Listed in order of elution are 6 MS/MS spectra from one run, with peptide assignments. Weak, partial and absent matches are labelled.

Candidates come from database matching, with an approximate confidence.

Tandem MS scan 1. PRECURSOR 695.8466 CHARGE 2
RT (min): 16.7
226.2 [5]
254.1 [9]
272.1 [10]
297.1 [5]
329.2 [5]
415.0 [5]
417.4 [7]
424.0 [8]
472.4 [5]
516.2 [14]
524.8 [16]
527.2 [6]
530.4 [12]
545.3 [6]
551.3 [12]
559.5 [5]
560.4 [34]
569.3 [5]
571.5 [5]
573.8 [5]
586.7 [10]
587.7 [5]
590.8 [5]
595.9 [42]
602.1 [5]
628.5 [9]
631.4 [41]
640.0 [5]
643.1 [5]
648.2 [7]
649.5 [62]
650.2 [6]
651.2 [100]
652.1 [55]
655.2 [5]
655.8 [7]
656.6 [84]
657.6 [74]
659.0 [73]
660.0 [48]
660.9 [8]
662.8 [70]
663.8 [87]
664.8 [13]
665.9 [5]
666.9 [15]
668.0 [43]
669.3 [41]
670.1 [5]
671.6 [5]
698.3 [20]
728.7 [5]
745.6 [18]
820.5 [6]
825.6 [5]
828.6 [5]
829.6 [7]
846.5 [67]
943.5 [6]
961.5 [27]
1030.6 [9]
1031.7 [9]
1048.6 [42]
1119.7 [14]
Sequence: EAAASN[Deamidated]TNTLNRK (prob. 99%)
Theoretical neutral mass: 1389.6848 Da
Explained intensity: 29%
Bonds covered: 9 of 12
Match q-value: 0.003
Marked peaks: y3 (417.4), y4 (530.4), y5 (631.4), y6 (745.6), y7 (846.5), y7++ (424.0), y8 (961.5), y9 (1048.6), y9++ (524.8), y10 (1119.7), y10++ (560.4), y11++ (595.9), b3 (272.1), b6 (545.3), y7-H2O (828.6), y7-NH3 (829.6), y8-H2O (943.5), y9-H2O (1030.6), y10-H2O++ (551.3), b3-H2O (254.1), b6-H2O (527.2)

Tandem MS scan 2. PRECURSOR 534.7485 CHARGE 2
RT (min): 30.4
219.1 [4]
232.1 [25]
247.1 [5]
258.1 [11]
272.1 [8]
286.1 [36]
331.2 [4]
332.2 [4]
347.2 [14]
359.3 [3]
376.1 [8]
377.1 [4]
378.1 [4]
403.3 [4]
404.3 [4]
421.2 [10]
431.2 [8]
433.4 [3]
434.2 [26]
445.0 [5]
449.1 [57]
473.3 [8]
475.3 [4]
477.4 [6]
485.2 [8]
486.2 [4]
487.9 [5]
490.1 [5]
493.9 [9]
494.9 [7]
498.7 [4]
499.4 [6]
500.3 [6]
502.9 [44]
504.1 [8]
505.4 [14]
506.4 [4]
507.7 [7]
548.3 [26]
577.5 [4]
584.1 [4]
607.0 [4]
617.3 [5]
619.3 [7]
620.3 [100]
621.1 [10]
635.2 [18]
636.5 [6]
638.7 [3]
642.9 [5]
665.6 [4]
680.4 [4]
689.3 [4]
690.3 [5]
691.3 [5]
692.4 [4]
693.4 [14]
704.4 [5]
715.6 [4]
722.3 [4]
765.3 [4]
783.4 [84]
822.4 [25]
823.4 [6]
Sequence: DGLYVSSN[Deamidated]GR (prob. 99%)
Theoretical neutral mass: 1067.4884 Da
Explained intensity: 58%
Bonds covered: 6 of 9
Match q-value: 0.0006
Protein: Centrosomal protein of 170 kDa protein B (Cep170b, Q80U49)
Species: Mus musculus
Marked peaks: y2 (232.1), y3 (347.2), y4 (434.2), y6 (620.3), y7 (783.4), b3 (286.1), b4 (449.1), b5 (548.3), b6 (635.2), b7 (722.3), y7-H2O (765.3), b4-H2O (431.2), b6-H2O (617.3), b7-H2O (704.4), a3 (258.1), a4 (421.2), y6 iso1 (621.1)

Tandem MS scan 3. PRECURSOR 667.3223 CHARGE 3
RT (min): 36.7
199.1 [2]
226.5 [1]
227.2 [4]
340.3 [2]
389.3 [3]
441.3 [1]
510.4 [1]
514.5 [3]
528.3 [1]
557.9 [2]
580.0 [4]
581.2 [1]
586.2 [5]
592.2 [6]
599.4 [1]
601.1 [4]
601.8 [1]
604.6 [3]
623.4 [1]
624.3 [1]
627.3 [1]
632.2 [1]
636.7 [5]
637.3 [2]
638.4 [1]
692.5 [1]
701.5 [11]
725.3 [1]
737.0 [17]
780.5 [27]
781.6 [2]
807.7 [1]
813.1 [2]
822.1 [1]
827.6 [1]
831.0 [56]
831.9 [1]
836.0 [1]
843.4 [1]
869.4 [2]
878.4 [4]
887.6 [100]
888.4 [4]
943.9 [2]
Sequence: LIITSAEASPAEC[Propionamide]C[Carbamidomethyl]QHAK (prob. 70%); or another sequence or form (prob. 30%)
Marked peaks: y10++ (601.1), y11++ (636.7), y12++ (701.5), y13++ (737.0), y14++ (780.5), y15++ (831.0), y16++ (887.6), b2 (227.2), y16-H2O++ (878.4)

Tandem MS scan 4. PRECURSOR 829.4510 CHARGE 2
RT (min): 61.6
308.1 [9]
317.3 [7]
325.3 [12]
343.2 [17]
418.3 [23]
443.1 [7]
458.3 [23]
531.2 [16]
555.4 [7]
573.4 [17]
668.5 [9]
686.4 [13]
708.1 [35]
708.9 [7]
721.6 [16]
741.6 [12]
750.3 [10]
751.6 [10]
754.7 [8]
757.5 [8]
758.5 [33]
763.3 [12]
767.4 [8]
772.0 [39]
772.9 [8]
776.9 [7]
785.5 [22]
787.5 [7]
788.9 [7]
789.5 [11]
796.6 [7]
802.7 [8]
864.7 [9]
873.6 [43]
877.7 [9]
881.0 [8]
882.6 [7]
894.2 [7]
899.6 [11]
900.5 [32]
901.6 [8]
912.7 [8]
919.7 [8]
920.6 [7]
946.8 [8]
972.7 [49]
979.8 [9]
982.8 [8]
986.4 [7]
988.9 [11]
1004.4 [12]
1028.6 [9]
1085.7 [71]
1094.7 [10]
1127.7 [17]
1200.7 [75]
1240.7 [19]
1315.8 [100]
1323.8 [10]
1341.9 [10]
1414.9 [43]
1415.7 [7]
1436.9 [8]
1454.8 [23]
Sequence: DKVN[Deamidated]DIVDQVITIGK (prob. 99%)
Theoretical neutral mass: 1656.8934 Da
Explained intensity: 74%
Bonds covered: 13 of 14
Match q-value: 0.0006
Marked peaks: y3 (317.3), y4 (418.3), y7 (758.5), y8 (873.6), y9 (972.7), y10 (1085.7), y11 (1200.7), y12 (1315.8), y13 (1414.9), y13++ (708.1), y14++ (772.0), b3 (343.2), b4 (458.3), b5 (573.4), b6 (686.4), b7 (785.5), b8 (900.5), b9 (1028.6), b10 (1127.7), b11 (1240.7), b12 (1341.9), b13 (1454.8), y7-NH3 (741.6), b3-H2O (325.3), b5-H2O (555.4), b6-H2O (668.5), b7-H2O (767.4), b8-H2O (882.6), b12-H2O (1323.8), b13-H2O (1436.9), a7 (757.5), b8 iso1 (901.6), y13 iso1 (1415.7)

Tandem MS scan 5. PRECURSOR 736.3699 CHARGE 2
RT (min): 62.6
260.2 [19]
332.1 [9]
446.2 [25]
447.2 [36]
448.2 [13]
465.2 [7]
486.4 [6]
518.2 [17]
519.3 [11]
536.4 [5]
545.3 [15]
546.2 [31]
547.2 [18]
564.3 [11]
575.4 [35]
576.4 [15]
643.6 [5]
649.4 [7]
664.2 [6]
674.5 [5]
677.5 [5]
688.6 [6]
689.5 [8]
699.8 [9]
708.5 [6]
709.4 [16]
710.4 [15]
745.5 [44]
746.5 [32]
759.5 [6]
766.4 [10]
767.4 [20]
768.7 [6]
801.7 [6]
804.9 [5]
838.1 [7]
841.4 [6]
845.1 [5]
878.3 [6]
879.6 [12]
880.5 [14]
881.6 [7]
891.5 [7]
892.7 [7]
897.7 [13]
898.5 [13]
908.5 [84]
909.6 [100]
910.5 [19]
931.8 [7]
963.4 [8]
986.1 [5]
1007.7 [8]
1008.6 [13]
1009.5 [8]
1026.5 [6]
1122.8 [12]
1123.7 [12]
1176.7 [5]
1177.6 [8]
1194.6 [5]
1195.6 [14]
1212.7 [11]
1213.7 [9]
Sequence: EGYN[Deamidated]VYGIESVKI (prob. 98%)
Theoretical neutral mass: 1470.7242 Da
Explained intensity: 43%
Bonds covered: 6 of 12
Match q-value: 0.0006
Marked peaks: y2 (260.2), y4 (446.2), y5 (575.4), y7 (745.5), y8 (908.5), y9 (1007.7), b4 (465.2), b5 (564.3), b9 (1026.5), b11 (1212.7), y8-NH3 (891.5), b3-H2O (332.1), b4-H2O (447.2), b5-H2O (546.2), b8-NH3 (880.5), b11-H2O (1194.6), b11-NH3 (1195.6), a5 (536.4), y5 iso1 (576.4), b8-NH3 iso1 (881.6), b11 iso1 (1213.7)

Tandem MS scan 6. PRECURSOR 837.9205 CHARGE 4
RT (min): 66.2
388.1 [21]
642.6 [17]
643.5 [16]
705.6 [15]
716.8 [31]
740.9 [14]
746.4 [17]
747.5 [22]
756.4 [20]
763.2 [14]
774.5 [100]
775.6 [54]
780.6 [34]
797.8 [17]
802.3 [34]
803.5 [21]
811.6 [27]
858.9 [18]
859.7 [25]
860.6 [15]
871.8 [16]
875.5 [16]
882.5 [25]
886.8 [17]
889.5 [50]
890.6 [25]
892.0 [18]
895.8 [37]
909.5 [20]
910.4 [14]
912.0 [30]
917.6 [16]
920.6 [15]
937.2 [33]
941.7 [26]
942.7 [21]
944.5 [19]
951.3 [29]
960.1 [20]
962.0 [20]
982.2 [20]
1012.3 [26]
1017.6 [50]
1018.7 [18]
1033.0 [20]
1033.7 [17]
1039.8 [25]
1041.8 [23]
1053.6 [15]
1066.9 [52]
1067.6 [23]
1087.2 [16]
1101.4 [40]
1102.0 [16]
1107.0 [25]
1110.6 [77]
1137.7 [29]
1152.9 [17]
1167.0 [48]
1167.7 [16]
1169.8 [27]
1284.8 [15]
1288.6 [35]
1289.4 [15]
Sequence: VSEGPRPFAPVFFQS[Formyl]DDKVSLQDPSALATSK (prob. 50%); or VSEGPRPFAPVFFQSDDKVS[Formyl]LQDPSALATSK (prob. 25%); or VSEGPRPFAPVFFQSDDK[Formyl]VSLQDPSALATSK (prob. 5%); or another sequence or form (prob. 20%)
Protein: Microtubule-associated protein 2 (Map2, P20357)
Species: Mus musculus
Marked peaks, taking the likeliest candidate: y8 (774.5), y9 (889.5), y10 (1017.6), y19++ (1033.0), y28+++ (1012.3), b9 (941.7), b11 (1137.7), b12 (1284.8), b13++ (716.8), b19++ (1066.9), b21++ (1167.0), b23++ (1288.6), y8-H2O (756.4), y15++ or b14++ (780.6), y17++ or b16++ (895.8), y8 iso1 (775.6), y9 iso1 (890.6), y10 iso1 (1018.7)

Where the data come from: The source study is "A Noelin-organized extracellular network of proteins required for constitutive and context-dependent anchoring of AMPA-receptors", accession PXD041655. The study covers Mus musculus and Rattus norvegicus. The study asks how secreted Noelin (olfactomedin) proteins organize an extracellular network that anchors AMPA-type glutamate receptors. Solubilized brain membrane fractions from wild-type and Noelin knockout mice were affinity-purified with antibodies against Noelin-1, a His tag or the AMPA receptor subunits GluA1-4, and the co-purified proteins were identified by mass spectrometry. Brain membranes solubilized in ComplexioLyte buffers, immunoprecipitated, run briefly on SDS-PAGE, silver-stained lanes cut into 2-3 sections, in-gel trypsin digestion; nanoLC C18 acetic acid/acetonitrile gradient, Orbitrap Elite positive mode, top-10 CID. The sample: method: Orbitrap Elite, nanoLC-MS/MS, CID top-10, positive; genotype: wild type; treatment: affinity purification with anti-GluA1-4 antibody mix. Proteins were subjected to digestion with trypsin. The peptide ions were fragmented by CID. Expect fragment mass errors of up to 0.5 m/z.